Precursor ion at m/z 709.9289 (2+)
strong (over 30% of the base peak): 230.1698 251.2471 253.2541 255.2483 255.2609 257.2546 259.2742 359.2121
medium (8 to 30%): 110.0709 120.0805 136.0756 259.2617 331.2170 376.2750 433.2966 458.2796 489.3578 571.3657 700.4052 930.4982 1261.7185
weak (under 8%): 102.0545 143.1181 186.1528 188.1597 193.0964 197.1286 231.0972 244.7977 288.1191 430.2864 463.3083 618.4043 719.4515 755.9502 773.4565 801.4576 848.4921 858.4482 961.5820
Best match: [+229.1629]-EVIETEIK[+229.1629]
Confidence: 0.99
Precursor mass error: -0.1 ppm | Bond coverage: 7 of 7 | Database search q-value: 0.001 | From protein: Programmed cell death 6-interacting protein (MGAL_10B068196, A0A8B6D9E3) | Residues: 570-577 | Precursor neutral mass: 1417.843 Da
Fragment annotation:
m/z 102.0545: E immonium
m/z 230.1698: whole tag
m/z 331.2170: a1
m/z 359.2121: b1
m/z 376.2750: y1
m/z 430.2864: a2
m/z 458.2796: b2
m/z 489.3578: y2
m/z 571.3657: b3
m/z 618.4043: y3
m/z 700.4052: b4
m/z 719.4515: y4
m/z 773.4565: a5
m/z 801.4576: b5
m/z 848.4921: y5
m/z 930.4982: b6
m/z 961.5820: y6

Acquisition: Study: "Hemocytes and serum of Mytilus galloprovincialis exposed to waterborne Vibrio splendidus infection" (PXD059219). Species sampled: Mytilus galloprovincialis. Recorded for this sample: run type: fraction series; material: hemocytes; tmt mix: 5 control and 5 Vibrio splendidus infected pools; fraction: high pH fraction 3. Protein digestion was performed with trypsin. Run on LTQ Orbitrap Elite.